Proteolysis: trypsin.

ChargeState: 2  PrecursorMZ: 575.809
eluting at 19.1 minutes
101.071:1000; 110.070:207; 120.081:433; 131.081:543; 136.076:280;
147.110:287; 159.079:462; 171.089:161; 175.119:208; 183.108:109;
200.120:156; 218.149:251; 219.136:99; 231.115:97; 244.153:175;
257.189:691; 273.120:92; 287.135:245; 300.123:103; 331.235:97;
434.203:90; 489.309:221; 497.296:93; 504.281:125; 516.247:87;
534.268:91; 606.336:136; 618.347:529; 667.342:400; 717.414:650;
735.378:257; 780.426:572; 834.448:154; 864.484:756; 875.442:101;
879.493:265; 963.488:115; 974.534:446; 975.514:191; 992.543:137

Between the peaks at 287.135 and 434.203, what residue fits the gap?
The spacing of 147.068 matches phenylalanine (F), whose residue mass is 147.068.

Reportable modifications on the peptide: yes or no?
No modifications to list.

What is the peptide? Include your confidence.
- SAQFVESAIAK (confidence 0.99)

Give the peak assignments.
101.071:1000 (Imm-Q); 110.070:207 (n/a); 120.081:433 (Imm-F); 131.081:543 (a_2); 136.076:280 (n/a);
147.110:287 (n/a); 159.079:462 (n/a); 171.089:161 (n/a); 175.119:208 (n/a); 183.108:109 (n/a);
200.120:156 (n/a); 218.149:251 (y_2); 219.136:99 (n/a); 231.115:97 (n/a); 244.153:175 (n/a);
257.189:691 (n/a); 273.120:92 (n/a); 287.135:245 (b_3); 300.123:103 (n/a); 331.235:97 (y_3);
434.203:90 (b_4); 489.309:221 (y_5); 497.296:93 (n/a); 504.281:125 (n/a); 516.247:87 (b_5-NH3);
534.268:91 (n/a); 606.336:136 (n/a); 618.347:529 (y_6); 667.342:400 (n/a); 717.414:650 (y_7);
735.378:257 (n/a); 780.426:572 (n/a); 834.448:154 (n/a); 864.484:756 (y_8); 875.442:101 (n/a);
879.493:265 (n/a); 963.488:115 (n/a); 974.534:446 (y_9-H2O); 975.514:191 (y_9-NH3); 992.543:137 (y_9)

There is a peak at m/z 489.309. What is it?
You are looking at y_5 at m/z 489.309, which corresponds to the last 5 residues (SAIAK), charge 1+.